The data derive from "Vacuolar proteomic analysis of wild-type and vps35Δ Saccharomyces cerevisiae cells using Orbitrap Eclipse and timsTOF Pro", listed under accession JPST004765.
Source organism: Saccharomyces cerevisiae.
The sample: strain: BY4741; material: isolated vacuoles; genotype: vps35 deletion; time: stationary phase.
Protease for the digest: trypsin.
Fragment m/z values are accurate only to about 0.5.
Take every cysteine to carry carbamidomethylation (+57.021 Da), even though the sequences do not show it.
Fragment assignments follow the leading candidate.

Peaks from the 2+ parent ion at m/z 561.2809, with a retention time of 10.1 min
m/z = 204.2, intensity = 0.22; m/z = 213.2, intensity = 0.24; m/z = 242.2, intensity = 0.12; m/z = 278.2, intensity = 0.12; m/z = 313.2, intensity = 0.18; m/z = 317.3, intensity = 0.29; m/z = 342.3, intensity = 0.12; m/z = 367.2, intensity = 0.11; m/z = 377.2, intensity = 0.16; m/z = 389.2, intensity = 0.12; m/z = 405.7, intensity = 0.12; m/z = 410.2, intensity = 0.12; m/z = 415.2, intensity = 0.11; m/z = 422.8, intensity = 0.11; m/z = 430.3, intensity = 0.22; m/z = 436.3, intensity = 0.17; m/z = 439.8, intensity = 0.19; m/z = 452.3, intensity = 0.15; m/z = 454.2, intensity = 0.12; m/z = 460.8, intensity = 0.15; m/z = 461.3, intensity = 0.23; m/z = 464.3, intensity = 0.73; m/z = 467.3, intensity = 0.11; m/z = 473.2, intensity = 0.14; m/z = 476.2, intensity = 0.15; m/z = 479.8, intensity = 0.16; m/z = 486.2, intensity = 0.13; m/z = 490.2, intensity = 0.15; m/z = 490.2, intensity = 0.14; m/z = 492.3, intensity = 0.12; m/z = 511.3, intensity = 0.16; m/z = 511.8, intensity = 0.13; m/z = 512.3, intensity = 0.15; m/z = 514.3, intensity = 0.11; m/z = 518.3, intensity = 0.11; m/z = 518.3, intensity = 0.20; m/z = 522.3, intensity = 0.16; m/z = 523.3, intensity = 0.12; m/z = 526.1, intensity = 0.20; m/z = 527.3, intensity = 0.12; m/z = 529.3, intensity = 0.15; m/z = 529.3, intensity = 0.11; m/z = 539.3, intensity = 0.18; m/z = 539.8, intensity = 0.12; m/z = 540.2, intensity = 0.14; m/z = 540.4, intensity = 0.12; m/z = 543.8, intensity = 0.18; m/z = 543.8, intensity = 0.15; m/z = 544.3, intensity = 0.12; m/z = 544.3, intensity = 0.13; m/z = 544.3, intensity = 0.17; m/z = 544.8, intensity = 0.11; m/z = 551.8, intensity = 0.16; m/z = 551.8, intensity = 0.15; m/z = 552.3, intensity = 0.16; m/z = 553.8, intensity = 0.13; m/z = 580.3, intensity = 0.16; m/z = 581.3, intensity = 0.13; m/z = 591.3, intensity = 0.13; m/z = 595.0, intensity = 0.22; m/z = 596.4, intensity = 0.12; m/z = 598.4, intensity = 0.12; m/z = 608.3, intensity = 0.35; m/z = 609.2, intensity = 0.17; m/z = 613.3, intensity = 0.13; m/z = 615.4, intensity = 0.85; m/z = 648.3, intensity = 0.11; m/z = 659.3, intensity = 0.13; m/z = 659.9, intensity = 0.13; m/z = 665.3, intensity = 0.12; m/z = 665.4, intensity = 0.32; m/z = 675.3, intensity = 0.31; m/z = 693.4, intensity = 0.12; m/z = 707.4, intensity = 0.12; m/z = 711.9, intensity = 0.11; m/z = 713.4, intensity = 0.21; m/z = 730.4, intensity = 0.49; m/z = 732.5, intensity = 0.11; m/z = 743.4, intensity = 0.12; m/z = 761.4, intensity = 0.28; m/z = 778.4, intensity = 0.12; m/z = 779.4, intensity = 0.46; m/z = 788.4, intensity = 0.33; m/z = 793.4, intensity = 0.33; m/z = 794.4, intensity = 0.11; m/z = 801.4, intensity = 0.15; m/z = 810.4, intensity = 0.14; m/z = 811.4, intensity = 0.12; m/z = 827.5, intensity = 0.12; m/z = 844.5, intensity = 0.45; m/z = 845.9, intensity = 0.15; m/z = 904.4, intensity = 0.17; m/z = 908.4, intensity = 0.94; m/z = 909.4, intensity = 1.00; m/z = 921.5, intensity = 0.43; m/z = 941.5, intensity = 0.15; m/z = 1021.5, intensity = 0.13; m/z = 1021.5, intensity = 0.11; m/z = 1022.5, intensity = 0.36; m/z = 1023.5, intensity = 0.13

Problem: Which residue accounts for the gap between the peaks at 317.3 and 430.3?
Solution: That is a gap of 113.0, so it matches leucine or isoleucine (L/I) (residue mass 113.1).

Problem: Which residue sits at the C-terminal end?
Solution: K, lysine.

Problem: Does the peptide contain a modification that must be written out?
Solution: No, none.

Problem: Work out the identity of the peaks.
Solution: 204.2 -> y2 +GK, 317.3 -> y3 +I, 430.3 -> y4 +L, 615.4 -> y6 +GQ, 730.4 -> y7 +D, 844.5 -> y8 +N, 278.2 -> b2 +YN, 598.4 -> y6-NH3, 713.4 -> y7-NH3, 827.5 -> y8-NH3, 941.5 -> y9-NH3, 490.2 -> b4-NH3, 675.3 -> b6-NH3, 788.4 -> b7-NH3, 552.3 -> parent-H2O++

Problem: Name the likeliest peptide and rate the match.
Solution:
* YNNDGQLIGK, probability 99%

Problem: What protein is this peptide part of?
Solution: AP-1-like transcription factor YAP4 (CIN5, P40917), residues 224 to 233.

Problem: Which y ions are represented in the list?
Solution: y2, y3, y4, y6, y7 and y8.

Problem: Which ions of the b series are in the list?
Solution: b2.